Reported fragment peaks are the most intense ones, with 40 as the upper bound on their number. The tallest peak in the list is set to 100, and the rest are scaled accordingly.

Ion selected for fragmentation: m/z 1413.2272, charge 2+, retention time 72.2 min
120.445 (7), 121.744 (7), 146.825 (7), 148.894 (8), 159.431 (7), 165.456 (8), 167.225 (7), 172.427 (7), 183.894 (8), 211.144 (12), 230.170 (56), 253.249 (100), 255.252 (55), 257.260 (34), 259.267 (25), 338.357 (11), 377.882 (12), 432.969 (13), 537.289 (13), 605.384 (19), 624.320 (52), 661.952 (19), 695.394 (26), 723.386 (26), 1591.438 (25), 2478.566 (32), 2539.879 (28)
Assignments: 230.170 = cleaved tag; 624.320 = b_4+; 723.386 = b_5+; 695.394 = a_5+; 605.384 = y_3+; 537.289 = b_3+
Peptide matches:
* (tmt)-YGSSVPLLLMNSFNTHDDTQK(tmt) [0.60]

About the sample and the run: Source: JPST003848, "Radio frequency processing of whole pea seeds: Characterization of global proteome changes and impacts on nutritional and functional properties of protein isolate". The sample was prepared from Lathyrus oleraceus subsp. oleraceus. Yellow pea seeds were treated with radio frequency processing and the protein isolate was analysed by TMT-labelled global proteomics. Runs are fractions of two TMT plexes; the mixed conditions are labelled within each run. Experimental condition: material: seed protein isolate. The proteins were cleaved with trypsin. The peptides were measured on Q Exactive.